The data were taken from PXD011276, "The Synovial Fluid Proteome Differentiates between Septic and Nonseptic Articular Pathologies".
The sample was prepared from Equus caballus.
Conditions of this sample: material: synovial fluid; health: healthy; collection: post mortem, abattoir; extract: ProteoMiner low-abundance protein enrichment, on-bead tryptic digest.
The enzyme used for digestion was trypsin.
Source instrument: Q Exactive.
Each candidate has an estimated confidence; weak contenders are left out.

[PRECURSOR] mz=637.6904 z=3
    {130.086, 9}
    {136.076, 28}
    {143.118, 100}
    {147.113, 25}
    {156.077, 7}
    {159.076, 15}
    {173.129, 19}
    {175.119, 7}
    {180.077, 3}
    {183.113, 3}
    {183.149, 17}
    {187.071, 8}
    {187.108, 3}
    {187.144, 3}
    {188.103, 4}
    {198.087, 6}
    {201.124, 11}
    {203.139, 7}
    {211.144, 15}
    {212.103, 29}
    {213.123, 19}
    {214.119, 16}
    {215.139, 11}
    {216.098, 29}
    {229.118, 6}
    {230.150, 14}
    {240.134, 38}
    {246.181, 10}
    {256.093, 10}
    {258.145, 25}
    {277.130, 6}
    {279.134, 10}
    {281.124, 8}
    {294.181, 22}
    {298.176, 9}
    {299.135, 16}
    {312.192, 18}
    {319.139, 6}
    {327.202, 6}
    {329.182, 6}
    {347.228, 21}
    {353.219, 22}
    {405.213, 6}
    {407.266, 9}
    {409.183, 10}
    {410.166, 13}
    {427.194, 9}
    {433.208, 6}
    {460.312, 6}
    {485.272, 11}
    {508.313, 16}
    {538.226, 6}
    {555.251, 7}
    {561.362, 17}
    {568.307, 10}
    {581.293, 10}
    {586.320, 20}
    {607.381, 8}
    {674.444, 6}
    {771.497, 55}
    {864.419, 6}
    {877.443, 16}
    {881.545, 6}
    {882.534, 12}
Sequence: (+57.02)-LSINTPNSQQPLTITVK (0.75)
Neutral mass: 1910.049 Da
Ions assigned: 147.113 y1; 246.181 y2; 347.228 y3; 460.312 y4; 561.362 y5; 674.444 y6; 771.497 y7; 258.145 b2; 485.272 b4; 586.320 b5; 130.086 y1-17; 881.545 y8-18; 882.534 y8-17; 240.134 b2-18; 353.219 b3-18; 568.307 b5-18; 143.118 a1; 230.150 a2; 173.129 SI-28 internal; 183.113 SI-18 internal; 183.149 PL-28 internal; 187.144 LT-28 internal; 188.103 NT-28 internal; 198.087 NT-18 internal; 201.124 SI internal; 211.144 PL internal; 212.103 PN internal; 215.139 LT internal; 216.098 NT internal; 281.124 PNS-18 internal; 294.181 PLT-18 internal; 299.135 PNS internal; 312.192 PLT internal; 329.182 INT internal; 427.194 NTPN internal; 555.251 PNSQQ internal